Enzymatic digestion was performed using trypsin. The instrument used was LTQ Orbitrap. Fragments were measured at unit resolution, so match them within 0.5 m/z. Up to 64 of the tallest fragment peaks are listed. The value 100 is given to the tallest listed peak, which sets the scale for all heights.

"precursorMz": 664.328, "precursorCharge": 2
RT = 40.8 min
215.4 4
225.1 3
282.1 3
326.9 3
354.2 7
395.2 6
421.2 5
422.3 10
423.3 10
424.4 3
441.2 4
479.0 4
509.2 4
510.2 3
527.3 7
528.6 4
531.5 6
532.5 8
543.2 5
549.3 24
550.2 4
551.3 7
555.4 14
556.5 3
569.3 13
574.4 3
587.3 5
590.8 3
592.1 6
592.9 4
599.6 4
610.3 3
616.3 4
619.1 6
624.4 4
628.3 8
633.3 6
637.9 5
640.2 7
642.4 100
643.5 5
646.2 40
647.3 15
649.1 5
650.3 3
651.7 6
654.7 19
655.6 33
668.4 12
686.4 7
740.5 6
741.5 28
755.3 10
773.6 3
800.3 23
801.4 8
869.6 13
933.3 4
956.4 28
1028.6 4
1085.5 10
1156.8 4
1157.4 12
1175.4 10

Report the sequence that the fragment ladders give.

For the precursor at m/z 664.328 in charge state 2+, the neutral mass is 1326.641 Da.

y series (read from the C-terminus; start 19.018, water plus a proton):
y 282.1: +263.1 = a gap (residues unknown)
y 395.2: +113.1 = L/I
y 555.4: +160.2 = C(+57.02)
y 642.4: +87.0 = S
y 741.5: +99.1 = V
y 869.6: +128.1 = K/Q
y 956.4: +86.8 = S
y 1085.5: +129.1 = E
MH+ - last y ion: 242.1 = a gap consistent with E + L/I, or K/Q + N

From the N-terminus, the b series, with one proton (1.007) as its origin:
b 587.3: +586.3 = a gap (residues unknown)
b 686.4: +99.1 = V
b 933.3: +246.9 = a gap consistent with C(+57.02) + S
b 1175.4: +242.1 = a gap consistent with E + L/I, or K/Q + N
Subtracting water and the last b ion from MH+: 134.2 = a gap (residues unknown)

b 1175.4 plus y 282.1 differs from the neutral mass plus two protons by 128.8 = E

So far the sequence reads [gap 242.1]ES(K/Q)VSC[Carbamidomethyl]LE[gap 134.2], with masses in place of the unread parts. Leu and Ile weigh the same, so both are written L.

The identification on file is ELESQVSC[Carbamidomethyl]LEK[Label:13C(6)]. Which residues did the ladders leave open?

242.1: EL, 242.127 by calculation
134.2: K[Label:13C(6)], 134.115 by calculation
Whole peptide: calculated 1326.643 Da, measured 1326.641.

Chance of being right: 0.99
Peak assignments:
* 642.4 = y5+
* 655.6 = parent-H2O++
* 741.5 = y6+
* 956.4 = y8+
* 555.4 = y4+
* 869.6 = y7+
* 569.3 = b5-H2O+
* 668.4 = b6-H2O+
* 1085.5 = y9+
* 1175.4 = b10+
* 686.4 = b6+
* 354.2 = b3-H2O+
* 395.2 = y3+
* 587.3 = b5+
* 643.5 = y5+ M+1
* 479.0 = y8++
* 441.2 = b4-H2O+
* 933.3 = b8+
* 624.4 = y5-H2O+
* 1028.6 = b9-H2O+
* 225.1 = b2-H2O+
* 556.5 = y4+ M+1
* 282.1 = y2+